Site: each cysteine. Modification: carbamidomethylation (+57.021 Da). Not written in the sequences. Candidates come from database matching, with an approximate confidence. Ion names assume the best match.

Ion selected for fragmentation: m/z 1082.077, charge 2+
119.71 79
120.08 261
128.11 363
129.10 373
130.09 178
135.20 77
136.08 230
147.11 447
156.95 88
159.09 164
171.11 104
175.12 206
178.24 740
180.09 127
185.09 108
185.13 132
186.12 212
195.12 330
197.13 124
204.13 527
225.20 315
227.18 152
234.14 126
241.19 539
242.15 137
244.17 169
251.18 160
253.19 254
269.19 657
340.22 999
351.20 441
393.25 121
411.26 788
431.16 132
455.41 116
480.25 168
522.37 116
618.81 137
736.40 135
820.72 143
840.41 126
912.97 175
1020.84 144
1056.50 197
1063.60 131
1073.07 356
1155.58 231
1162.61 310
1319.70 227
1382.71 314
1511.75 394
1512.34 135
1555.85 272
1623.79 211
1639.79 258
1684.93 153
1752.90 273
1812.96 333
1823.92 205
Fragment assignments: 340.22 -> b3 | 411.26 -> b4 | 269.19 -> b2 | 241.19 -> a2 | 204.13 -> y2 | 147.11 -> y1 | 351.20 -> y3 | 1511.75 -> y12 | 129.10 -> y1-H2O | 128.11 -> a1 | 1073.07 -> parent-H2O++ | 1812.96 -> b15 | 1382.71 -> y11 | 1752.90 -> y14 | 1555.85 -> b13 | 120.08 -> immonium F | 1155.58 -> y9 | 136.08 -> immonium Y | 186.12 -> y2-H2O | 1823.92 -> y15 | 1056.50 -> y8 | 130.09 -> y1-NH3 | 480.25 -> y4 | 251.18 -> b2-H2O | 242.15 -> int(LQ) | 185.13 -> int(LA) | 393.25 -> b4-H2O
Candidates:
* (+42.01)-LLAALQENIVRYEQEFGK (75%)

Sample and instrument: Sample species: Prevotella intermedia ATCC 25611 = DSM 20706. Sample conditions: strain: ATCC 25611; medium: brain-heart infusion and tryptic soy broth with hemin, vitamin K and cysteine; time: 24 h growth. Protease used: trypsin. The experiment used Orbitrap Fusion Lumos as its mass spectrometer.